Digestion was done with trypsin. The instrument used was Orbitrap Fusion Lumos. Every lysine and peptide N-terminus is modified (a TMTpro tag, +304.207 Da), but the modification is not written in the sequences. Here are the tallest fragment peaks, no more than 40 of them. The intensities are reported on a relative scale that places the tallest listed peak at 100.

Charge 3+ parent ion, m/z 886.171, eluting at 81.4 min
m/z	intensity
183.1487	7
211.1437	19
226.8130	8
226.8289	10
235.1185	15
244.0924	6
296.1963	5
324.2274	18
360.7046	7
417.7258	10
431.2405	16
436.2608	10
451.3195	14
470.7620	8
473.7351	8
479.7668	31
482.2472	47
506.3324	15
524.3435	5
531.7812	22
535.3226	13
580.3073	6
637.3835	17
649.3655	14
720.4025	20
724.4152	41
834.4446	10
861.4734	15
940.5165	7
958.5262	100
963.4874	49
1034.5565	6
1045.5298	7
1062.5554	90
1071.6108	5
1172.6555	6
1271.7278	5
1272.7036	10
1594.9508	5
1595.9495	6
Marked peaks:
ion	m/z
y(1)	451.3195
y(3)	637.3835
y(4)	724.4152
y(5)	861.4734
y(5)(2+)	431.2405
y(6)	958.5262
y(6)(2+)	479.7668
y(7)	1071.6108
y(8)	1172.6555
y(9)	1271.7278
y(12)	1594.9508
b(2)	535.3226
b(3)	649.3655
b(4)	720.4025
b(5)	834.4446
b(6)	963.4874
b(7)	1062.5554
b(9)	1272.7036
y(6)-18	940.5165
y(6)-18(2+)	470.7620
b(7)-17	1045.5298
a(7)	1034.5565
int. PL-28	183.1487
int. PL	211.1437
int. PH	235.1185
int. NE	244.0924
int. PLI	324.2274
int. PLIVT	524.3435
y(12) iso1	1595.9495
Candidates: {"MVNANEVPLIVTIPHSGEK": 0.99}
Modified residues: only the fixed ones; Formula: C106[13C]14H200N26[15N]4O34S; Backbone bonds with an ion: 15 of 18; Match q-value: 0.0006; From protein: Putative formiminoglutamase (Bd1603, Q6MMM4); Protein positions: 15-33; Protein's organism: Bdellovibrio bacteriovorus; Cleavage: one end was not made by the enzyme; Order taken from the database: M1-V2, P8-L9, G17-E18